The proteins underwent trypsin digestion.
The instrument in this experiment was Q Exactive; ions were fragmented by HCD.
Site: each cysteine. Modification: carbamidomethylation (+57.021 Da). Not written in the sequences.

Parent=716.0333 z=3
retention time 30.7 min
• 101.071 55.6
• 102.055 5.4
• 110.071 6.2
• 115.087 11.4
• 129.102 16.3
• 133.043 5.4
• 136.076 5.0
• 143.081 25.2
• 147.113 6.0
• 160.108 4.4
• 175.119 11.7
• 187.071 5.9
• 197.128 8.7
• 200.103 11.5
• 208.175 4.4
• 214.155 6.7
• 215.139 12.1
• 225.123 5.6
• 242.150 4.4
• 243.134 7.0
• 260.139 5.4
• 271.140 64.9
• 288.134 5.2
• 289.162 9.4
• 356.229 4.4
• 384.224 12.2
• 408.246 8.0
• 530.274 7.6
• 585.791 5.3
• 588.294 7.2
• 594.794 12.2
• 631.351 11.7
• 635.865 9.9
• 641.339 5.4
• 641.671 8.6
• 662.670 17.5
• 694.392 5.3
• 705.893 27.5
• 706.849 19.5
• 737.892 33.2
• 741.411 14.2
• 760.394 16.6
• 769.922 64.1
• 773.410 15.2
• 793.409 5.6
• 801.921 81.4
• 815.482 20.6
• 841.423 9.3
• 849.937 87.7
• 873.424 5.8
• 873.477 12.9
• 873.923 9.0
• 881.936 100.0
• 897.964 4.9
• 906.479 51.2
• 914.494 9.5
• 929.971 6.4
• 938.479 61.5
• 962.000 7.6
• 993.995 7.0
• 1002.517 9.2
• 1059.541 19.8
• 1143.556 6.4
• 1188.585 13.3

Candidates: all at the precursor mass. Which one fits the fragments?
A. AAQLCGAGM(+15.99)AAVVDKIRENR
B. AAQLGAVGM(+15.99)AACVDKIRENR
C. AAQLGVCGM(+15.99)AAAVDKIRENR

AAQLCGAGM(+15.99)AAVVDKIRENR (A).

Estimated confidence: very high
Peak annotations:
  101.071 imm. Q
  102.055 imm. E
  115.087 a2
  133.043 imm. C(cam)
  143.081 b2
  175.119 y1
  200.103 int(AQ)
  214.155 int(QL-CO)
  242.150 int(QL)
  271.140 b3
  289.162 y2
  356.229 a4
  384.224 b4
  408.246 y6 2+
  635.865 y11 2+
  705.893 y13-CH4SO 2+
  737.892 y13 2+
  741.411 y14-CH4SO 2+
  769.922 y15-CH4SO 2+
  773.410 y14 2+
  793.409 y15-NH3 2+
  801.921 y15 2+
  815.482 y6
  849.937 y16-CH4SO 2+
  873.424 y16-NH3 2+
  873.923 y16-NH3 2+ isotope
  881.936 y16 2+
  906.479 y17-CH4SO 2+
  929.971 y17-NH3 2+
  938.479 y17 2+
  993.995 y18-NH3 2+
  1002.517 y18 2+